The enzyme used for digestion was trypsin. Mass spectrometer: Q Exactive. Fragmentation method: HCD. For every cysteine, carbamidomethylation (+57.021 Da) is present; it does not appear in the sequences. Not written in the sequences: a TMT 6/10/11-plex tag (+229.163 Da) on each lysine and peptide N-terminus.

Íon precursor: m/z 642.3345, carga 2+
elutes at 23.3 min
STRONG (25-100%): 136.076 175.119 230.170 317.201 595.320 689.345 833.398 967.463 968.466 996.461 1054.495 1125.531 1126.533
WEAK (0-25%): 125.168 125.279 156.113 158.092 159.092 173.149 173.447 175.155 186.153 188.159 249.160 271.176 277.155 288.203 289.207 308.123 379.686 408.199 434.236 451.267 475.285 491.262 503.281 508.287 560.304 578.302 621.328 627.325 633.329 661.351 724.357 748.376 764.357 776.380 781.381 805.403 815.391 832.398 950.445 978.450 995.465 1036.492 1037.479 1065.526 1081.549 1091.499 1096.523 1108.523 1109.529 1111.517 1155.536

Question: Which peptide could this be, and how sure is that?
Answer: SWGESGYLR
Confidence in the match: 0.99

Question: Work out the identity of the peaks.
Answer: 136.076 = immonium Y; 158.092 = y1-NH3; 159.092 = immonium W; 175.119 = y1; 230.170 = cleaved tag; 249.160 = int YL-CO; 271.176 = y2-NH3; 277.155 = int YL; 288.203 = y2; 289.207 = a1; 308.123 = int SGY; 317.201 = b1; 434.236 = y3-NH3; 451.267 = y3; 475.285 = a2; 491.262 = y4-NH3; 503.281 = b2; 508.287 = y4; 560.304 = b3; 595.320 = y5; 633.329 = parent-H2O²⁺; 661.351 = a4; 689.345 = b4; 724.357 = y6; 764.357 = y7-NH3; 776.380 = b5; 781.381 = y7; 805.403 = a6; 815.391 = b6-H2O; 833.398 = b6; 967.463 = y8; 968.466 = a7; 978.450 = b7-H2O; 996.461 = b7

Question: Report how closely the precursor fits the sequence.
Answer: The calculated m/z comes out at 642.3327, for an error of +2.8 ppm.

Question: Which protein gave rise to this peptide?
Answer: Cysteine proteinase RD21A (RD21A, P43297), residues 322 to 330 (other genes whose proteins hold it: 2).